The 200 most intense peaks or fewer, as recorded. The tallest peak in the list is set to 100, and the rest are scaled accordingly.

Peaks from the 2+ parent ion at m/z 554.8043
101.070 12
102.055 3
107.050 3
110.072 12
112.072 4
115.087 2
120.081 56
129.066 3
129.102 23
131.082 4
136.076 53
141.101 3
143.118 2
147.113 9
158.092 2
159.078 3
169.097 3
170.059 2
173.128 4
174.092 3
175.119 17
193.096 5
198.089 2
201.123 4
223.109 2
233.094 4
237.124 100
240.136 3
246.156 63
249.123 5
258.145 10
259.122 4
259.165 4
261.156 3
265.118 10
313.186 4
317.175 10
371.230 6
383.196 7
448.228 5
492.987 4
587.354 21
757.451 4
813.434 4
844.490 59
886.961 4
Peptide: TYSGILIDAR (confidence 0.95)
PTMs: none | Elemental formula: C49H81N13O16 | Theoretical neutral mass: 1107.5924 Da | Error: +1.5 ppm | Share of listed intensity explained: 61% | Bonds covered: 5 of 9 | From protein: OmpA protein (TPE_2506, S6A1Y0) | Position in protein: 148-157 | Neutral mass: 1107.594 Da | Order taken from the database: T1-Y2, G4-I5, L6-D8
Annotation: 237.12 a2, 246.16 y2, 844.49 y8, 136.08 Y immonium, 587.35 y5, 175.12 y1, 258.15 SGI internal, 265.12 b2, 371.23 SGIL internal, 757.45 y7, 240.14 SGI-H2O internal, 158.09 y1-NH3

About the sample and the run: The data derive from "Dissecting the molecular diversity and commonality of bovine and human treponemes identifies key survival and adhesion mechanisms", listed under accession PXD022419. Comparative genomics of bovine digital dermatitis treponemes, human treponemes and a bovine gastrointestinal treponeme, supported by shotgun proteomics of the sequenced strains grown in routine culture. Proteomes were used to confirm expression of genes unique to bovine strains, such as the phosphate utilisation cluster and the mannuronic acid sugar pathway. Conditions of this sample: organism: Treponema pedis; material: cell pellet. The enzyme used for digestion was trypsin. Instrument of acquisition: Q Exactive.